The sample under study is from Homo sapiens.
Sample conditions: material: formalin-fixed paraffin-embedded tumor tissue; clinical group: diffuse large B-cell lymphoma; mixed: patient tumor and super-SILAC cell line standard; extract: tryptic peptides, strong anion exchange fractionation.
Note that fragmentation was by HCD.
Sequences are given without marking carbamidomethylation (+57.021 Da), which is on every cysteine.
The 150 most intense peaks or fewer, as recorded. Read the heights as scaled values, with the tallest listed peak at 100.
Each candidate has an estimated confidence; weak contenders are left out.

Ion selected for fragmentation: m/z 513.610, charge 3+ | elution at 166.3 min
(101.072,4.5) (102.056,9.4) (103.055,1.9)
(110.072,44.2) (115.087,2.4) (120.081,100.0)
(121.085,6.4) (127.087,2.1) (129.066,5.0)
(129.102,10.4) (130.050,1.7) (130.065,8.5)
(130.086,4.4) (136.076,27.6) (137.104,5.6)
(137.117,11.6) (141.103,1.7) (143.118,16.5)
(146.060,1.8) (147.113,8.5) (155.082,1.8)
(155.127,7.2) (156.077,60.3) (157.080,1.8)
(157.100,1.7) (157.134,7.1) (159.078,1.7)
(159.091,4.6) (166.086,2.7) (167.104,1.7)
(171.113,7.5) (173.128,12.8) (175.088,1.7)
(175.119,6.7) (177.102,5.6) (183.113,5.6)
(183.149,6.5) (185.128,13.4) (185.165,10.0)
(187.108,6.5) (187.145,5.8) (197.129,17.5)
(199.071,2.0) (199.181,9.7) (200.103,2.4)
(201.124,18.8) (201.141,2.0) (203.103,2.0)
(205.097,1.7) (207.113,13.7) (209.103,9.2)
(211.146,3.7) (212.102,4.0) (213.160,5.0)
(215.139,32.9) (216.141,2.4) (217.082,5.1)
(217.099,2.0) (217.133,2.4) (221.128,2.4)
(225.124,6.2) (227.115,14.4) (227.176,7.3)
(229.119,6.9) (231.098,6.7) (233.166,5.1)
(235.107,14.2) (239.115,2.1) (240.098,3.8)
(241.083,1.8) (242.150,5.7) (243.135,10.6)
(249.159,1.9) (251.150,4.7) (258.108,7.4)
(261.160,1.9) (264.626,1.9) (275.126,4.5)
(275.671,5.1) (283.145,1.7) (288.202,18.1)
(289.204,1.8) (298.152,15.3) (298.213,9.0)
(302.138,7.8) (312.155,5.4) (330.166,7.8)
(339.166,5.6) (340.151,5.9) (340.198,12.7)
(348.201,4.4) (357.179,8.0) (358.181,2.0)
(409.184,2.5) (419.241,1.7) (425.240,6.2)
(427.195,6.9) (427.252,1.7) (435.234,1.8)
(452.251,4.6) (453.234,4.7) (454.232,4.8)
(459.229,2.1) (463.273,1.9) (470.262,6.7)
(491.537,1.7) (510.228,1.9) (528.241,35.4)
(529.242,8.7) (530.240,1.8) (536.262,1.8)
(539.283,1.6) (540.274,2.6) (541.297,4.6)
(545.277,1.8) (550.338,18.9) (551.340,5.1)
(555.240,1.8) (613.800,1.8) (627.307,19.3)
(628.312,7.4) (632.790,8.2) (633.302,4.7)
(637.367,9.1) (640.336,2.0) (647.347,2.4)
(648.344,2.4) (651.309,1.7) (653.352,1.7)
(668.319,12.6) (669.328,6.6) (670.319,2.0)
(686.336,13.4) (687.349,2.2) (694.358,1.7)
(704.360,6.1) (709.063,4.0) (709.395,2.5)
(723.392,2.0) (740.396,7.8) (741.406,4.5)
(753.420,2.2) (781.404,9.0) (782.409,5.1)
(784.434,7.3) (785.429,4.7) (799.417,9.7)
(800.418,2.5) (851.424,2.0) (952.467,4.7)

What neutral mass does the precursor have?
Applying (m/z − 1.00728) × 3 yields 1537.808 Da.

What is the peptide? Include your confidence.
QEVISELLVTEAAH
Match confidence: secure

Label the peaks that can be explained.
a1 (101.072) | E immonium (102.056) | H immonium (110.072) | y1 (156.077) | y1+i (157.080) | y4-H2O^2 (205.097) | y2-H2O (209.103) | y2 (227.115) | b2-H2O (240.098) | b2-NH3 (241.083) | b2 (258.108) | y5^2 (264.626) | y3 (298.152) | int(TEA) (302.138) | int(ISE-H2O) (312.155) | int(ISE) (330.166) | b3-H2O (339.166) | b3-NH3 (340.151) | b3 (357.179) | b3+i (358.181) | y4-H2O (409.184) | y4 (427.195) | b4-H2O (452.251) | b4-NH3 (453.234) | b4 (470.262) | y5-H2O (510.228) | y5 (528.241) | y5+i (529.242) | b5-H2O (539.283) | b5-NH3 (540.274) | y6 (627.307) | y6+i (628.312) | b6-H2O (668.319) | b6-H2O+i (669.328) | b6 (686.336) | y7 (740.396) | b7-H2O (781.404) | b7-H2O+i (782.409) | b7 (799.417) | b7+i (800.418)